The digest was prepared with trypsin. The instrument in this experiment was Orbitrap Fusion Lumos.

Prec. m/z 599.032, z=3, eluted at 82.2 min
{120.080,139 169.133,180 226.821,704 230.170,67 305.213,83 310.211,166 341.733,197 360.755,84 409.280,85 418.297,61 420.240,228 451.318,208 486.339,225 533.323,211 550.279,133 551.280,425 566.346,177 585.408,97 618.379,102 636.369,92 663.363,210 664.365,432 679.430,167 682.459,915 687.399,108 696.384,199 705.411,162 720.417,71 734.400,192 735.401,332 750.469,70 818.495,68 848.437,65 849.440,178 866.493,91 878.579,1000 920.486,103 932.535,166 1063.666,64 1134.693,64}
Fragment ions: 451.32 = y1 +K(tmtpro), 566.35 = y2 +D, 679.43 = y3 +L, 750.47 = y4 +A, 418.30 = b1 +(tmtpro)-I, 618.38 = b3 +AE, 705.41 = b4 +S, 818.50 = b5 +I, 932.54 = b6 +N, 687.40 = b4-H2O, 305.21 = cleaved tag
Candidate: (tmtpro)-IAESINIALDK(tmtpro) (prob. 0.99)
Monoisotopic mass: 1794.0748 Da | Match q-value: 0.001 | Residues whose order the peaks leave open: A2-E3